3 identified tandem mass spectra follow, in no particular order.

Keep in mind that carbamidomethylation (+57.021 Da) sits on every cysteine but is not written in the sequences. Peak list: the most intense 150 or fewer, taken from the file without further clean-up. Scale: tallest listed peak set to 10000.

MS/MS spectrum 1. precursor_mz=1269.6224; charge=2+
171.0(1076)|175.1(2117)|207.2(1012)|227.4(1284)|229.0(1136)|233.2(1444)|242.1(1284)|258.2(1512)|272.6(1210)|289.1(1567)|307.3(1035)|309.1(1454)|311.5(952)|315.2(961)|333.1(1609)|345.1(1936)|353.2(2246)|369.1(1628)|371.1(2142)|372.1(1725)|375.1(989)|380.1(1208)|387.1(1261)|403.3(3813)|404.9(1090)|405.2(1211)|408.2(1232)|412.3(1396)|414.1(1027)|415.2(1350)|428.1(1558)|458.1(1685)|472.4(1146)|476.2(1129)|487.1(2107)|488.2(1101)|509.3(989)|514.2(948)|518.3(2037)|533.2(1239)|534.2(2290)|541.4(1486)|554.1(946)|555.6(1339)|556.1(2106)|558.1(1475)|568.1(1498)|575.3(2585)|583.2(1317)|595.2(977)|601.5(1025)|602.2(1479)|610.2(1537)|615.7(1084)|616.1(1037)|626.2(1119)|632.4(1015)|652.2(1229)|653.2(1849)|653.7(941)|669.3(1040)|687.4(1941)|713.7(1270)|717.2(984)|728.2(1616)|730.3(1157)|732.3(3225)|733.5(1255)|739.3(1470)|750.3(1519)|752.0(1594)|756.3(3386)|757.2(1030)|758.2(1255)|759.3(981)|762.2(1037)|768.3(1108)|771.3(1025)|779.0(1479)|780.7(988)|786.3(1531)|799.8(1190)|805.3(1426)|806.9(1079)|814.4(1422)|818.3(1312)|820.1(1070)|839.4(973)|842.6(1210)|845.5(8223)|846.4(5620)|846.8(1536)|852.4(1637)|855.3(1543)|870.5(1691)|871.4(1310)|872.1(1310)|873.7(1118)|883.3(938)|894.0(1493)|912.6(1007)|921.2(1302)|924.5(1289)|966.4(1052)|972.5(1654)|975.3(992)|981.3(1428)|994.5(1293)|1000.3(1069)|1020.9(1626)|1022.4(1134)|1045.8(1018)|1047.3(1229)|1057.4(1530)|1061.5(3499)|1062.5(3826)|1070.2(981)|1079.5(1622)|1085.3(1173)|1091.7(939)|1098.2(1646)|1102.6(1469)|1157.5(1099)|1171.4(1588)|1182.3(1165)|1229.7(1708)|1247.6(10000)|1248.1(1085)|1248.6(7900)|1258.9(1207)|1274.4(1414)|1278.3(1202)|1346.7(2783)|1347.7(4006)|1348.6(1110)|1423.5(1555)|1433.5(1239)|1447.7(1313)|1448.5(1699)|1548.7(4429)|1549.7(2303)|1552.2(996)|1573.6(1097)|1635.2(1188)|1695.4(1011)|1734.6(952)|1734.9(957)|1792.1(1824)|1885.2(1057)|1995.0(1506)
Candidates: {"VAAESSTGTWTTVWTDLLTDLDR": "99%"}
Modified residues: none
Neutral mass: 2537.230 Da
Cleavage: one end was not made by the enzyme
Fragment ions:
175.1 y1 +R
403.3 y3 +LD
518.3 y4 +D
732.3 y6 +LT
845.5 y7 +L
1061.5 y9 +TD
1247.6 y10 +W
1346.7 y11 +V
1447.7 y12 +T
1548.7 y13 +T
1734.9 y14 +W
171.0 b2 +VA
242.1 b3 +A
371.1 b4 +E
458.1 b5 +S
602.2 y5-17
353.2 b4-18
786.3 b9-18
972.5 b10-18
846.4 y7 iso1
1549.7 y13 iso1

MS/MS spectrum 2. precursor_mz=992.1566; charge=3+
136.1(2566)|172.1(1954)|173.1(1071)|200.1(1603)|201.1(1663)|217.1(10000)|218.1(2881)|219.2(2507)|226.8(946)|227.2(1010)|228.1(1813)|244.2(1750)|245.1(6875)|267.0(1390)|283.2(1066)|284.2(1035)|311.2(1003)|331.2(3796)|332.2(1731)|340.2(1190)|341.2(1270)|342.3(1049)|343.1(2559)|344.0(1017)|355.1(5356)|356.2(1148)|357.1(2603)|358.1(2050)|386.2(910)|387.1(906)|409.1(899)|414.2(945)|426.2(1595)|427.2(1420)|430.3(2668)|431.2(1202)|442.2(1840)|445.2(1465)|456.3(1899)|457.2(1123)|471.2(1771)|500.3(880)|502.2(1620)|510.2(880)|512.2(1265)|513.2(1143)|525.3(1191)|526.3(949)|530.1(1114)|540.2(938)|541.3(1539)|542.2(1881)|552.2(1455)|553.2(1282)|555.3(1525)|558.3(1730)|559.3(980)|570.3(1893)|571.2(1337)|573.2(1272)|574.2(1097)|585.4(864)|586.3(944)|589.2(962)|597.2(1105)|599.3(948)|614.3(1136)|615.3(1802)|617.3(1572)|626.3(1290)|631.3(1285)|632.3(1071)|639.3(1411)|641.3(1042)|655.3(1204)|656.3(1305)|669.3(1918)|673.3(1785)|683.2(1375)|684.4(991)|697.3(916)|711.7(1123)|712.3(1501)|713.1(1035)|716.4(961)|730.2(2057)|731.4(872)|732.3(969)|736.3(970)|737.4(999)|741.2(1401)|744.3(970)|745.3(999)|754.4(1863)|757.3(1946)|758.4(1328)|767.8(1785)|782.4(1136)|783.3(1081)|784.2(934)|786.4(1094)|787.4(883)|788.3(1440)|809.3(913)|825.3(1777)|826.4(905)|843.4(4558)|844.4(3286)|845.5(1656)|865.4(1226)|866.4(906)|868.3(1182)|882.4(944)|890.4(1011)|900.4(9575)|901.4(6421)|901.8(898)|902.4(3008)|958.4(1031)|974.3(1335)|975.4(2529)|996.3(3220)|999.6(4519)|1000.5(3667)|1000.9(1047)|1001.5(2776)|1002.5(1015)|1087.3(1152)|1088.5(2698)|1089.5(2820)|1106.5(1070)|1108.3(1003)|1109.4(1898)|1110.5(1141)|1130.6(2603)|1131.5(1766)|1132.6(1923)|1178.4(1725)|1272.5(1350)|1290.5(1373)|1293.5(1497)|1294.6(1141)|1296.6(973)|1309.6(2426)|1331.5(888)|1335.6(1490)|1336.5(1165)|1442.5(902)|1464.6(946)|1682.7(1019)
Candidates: {"MILSGELDDLPEQAFYMVGGIDQVIAK and a sodium ion in place of a proton (+21.982 Da), position not fixed by the fragments": "90%"}
Neutral mass: 2973.448 Da
Fragment ions:
218.1 y2 +AK
331.2 y3 +I
430.3 y4 +V
558.3 y5 +Q
673.3 y6 +D
786.4 y7 +I
843.4 y8 +G
900.4 y9 +G
999.6 y10 +V
1130.6 y11 +M
245.1 b2 +MI
445.2 b4 +LS
502.2 b5 +G
631.3 b6 +E
744.3 b7 +L
996.3 b9 +DD(+21.98)
1109.4 b10 +L
1335.6 b12 +PE
732.3 b13^2 +Q
767.8 b14^2 +A
200.1 y2-18
201.1 y2-17
541.3 y5-17
655.3 y6-18
656.3 y6-17
340.2 b3-18
217.1 a2
716.4 a7
136.1 imm Y
901.4 y9 iso1
1000.5 y10 iso1
1110.5 b10 iso1
1131.5 y11 iso1
1336.5 b12 iso1

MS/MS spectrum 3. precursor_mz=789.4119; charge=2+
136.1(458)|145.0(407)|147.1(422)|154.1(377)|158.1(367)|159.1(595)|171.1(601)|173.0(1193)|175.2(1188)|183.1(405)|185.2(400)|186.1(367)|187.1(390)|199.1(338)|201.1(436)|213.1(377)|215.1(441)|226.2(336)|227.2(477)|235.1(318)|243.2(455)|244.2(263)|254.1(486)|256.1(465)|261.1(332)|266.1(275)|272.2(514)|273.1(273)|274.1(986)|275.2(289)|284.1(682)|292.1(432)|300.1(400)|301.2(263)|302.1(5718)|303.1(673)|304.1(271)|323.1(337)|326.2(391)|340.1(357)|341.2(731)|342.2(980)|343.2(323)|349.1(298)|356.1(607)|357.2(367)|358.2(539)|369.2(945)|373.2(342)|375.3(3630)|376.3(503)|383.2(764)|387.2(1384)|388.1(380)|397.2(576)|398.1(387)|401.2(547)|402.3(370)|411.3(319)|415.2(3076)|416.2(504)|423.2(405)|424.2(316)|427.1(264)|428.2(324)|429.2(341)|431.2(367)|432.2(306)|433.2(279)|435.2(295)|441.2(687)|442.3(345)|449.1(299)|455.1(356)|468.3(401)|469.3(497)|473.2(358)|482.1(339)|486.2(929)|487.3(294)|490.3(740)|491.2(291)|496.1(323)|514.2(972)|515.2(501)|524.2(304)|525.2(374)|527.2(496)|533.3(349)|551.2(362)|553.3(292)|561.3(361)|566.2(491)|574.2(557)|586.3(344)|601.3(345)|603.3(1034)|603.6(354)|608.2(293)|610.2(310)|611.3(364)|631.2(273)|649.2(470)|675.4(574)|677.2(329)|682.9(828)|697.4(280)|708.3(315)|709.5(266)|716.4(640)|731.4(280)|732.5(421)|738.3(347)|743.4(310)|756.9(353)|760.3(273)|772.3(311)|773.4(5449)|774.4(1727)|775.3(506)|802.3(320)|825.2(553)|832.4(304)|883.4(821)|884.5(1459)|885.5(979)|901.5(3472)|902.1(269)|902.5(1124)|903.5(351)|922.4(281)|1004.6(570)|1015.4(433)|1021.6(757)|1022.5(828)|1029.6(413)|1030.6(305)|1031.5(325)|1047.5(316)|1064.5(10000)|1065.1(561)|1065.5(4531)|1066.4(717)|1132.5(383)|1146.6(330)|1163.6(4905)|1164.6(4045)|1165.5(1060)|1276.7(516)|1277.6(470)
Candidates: {"N(+0.98)GEIVYQGILDSLR": "95%"}
Modified residues: deamidation on N1
Neutral mass: 1576.809 Da
Fragment ions:
175.2 y1 +R
375.3 y3 +SL
490.3 y4 +D
603.3 y5 +L
716.4 y6 +I
773.4 y7 +G
901.5 y8 +Q
1064.5 y9 +Y
1163.6 y10 +V
1276.7 y11 +I
173.0 b2 +N(+0.98)G
302.1 b3 +E
415.2 b4 +I
514.2 b5 +V
677.2 b6 +Y
158.1 y1-17
358.2 y3-17
473.2 y4-17
586.3 y5-17
883.4 y8-18
884.5 y8-17
1047.5 y9-17
1146.6 y10-17
284.1 b3-18
397.2 b4-18
145.0 a2
274.1 a3
486.2 a5
387.2 a4 or y7^2
136.1 imm Y
376.3 y3 iso1
416.2 b4 iso1
491.2 y4 iso1
774.4 y7 iso1
885.5 y8-17 iso1
1164.6 y10 iso1
1277.6 y11 iso1

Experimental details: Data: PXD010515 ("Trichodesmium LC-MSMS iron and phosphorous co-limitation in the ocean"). Sample origin: Trichodesmium erythraeum IMS101. The sample: strain: IMS101. Proteolysis: trypsin. Instrument | Orbitrap Fusion. Fragments were measured at unit resolution, so match them within 0.5 m/z.